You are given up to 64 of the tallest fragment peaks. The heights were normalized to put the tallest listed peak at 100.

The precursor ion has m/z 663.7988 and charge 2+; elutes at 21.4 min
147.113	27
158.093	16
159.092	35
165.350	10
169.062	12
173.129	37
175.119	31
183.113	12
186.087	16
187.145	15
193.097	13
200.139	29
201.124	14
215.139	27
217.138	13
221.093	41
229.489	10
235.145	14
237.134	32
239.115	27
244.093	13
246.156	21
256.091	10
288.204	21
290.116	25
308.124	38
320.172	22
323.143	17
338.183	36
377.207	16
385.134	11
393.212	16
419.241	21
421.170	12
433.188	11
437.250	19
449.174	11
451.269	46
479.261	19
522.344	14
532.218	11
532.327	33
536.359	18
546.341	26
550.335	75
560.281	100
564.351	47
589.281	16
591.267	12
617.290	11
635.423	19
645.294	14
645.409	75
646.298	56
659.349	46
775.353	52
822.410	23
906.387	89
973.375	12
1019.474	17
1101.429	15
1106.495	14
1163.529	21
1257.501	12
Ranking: {"YGSIMEGPDTEK": "confident"}
Theoretical neutral mass: 1325.5809 Da | Intensity explained: 26% | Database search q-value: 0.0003 | Measured neutral mass: 1325.583 Da
Fragment matches: y1 = 147.113 | a2 = 193.097 | b2 = 221.093 | b3-H2O = 290.116 | b3 = 308.124 | y3 = 377.207 | y5 = 589.281 | y6 = 646.298 | y7 = 775.353 | y8 = 906.387 | y9 = 1019.474 | y10 = 1106.495 | y11 = 1163.529

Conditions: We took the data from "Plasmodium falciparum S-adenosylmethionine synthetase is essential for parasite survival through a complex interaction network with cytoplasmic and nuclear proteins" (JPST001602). The sample: organism: Plasmodium falciparum; strain: NF54; extract: streptavidin pull-down of biotinylated proteins; method: nanoLC-MS/MS Orbitrap Exploris 480 DDA positive mode. Proteins were cut into peptides with trypsin. The experiment used HCD for fragmentation.